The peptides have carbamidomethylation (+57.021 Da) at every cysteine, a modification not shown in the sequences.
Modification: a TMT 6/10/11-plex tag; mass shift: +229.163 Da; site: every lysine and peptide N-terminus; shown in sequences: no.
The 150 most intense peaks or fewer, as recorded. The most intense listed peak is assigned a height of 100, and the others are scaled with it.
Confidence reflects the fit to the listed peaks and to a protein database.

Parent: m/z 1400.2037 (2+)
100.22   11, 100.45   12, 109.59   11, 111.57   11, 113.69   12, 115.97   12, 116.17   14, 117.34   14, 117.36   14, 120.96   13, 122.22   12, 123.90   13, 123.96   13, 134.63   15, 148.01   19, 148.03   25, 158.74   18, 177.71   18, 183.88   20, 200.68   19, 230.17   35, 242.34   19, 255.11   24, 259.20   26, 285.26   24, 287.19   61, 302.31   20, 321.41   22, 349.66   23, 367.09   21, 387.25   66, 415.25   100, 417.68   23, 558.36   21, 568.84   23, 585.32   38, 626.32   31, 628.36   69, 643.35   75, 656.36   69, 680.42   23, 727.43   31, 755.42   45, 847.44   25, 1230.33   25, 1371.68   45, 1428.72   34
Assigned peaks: 643.35 y6, 847.44 y8, 287.19 b1, 415.25 b2, 585.32 b4, 656.36 b5, 755.42 b6, 1371.68 b12, 626.32 y6-NH3, 259.20 a1, 387.25 a2, 628.36 a5, 727.43 a6, 230.17 tag ion
Potential peptides:
- GQP(ox)GAVGPQGYNGP(ox)P(ox)GLQGFP(ox)GLQGR	less likely, 35%

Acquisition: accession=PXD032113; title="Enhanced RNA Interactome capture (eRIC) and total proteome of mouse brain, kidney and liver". Derived from Mus musculus. Sample conditions: strain: C57BL/6J; genotype: wild type. Protease: trypsin. Run on Orbitrap Fusion Lumos.